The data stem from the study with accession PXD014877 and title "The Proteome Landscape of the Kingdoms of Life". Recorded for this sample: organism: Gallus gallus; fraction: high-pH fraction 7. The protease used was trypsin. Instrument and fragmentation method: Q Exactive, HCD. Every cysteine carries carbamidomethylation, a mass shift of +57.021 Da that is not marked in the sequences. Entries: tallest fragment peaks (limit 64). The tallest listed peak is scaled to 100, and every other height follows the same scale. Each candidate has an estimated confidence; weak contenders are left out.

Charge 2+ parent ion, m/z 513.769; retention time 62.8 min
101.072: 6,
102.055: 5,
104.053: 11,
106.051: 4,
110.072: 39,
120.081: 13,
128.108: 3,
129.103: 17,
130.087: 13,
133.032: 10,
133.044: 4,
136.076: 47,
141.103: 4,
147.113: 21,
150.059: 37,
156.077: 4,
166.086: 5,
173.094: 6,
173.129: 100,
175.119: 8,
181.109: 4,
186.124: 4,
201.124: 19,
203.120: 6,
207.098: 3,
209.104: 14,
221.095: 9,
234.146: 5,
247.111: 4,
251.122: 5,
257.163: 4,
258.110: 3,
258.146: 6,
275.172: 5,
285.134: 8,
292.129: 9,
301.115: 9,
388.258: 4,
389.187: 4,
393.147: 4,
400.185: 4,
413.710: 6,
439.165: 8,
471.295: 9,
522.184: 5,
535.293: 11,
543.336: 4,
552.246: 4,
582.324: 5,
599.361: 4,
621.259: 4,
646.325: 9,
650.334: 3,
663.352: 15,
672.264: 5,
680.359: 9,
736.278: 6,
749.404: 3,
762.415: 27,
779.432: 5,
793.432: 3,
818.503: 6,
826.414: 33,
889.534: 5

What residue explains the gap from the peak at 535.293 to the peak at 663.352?
They sit 128.059 apart, and that matches glutamine (Q) (residue mass 128.059).

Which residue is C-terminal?
Residue: lysine (K).

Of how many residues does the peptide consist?
Residues: 8.

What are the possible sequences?
SLYQM(+15.99)IQK (0.99)

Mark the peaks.
147.113 is y1 +K, 275.172 is y2 +Q, 388.258 is y3 +I, 535.293 is y4 +M(+15.99), 663.352 is y5 +Q, 826.414 is y6 +Y, 413.710 is y6²⁺, 201.124 is b2 +SL, 129.103 is y1-H2O, 130.087 is y1-NH3, 257.163 is y2-H2O, 258.146 is y2-NH3, 471.295 is y4-CH4SO, 646.325 is y5-NH3, 762.415 is y6-CH4SO, 173.129 is a2, 292.129 is int(YQ), 389.187 is int(QM(+15.99)I), 439.165 is int(YQM(+15.99)), 552.246 is int(LYQM(+15.99)), 101.072 is Imm-Q, 104.053 is Imm-M, 136.076 is Imm-Y

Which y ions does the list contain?
y1, y2, y3, y4, y5 and y6.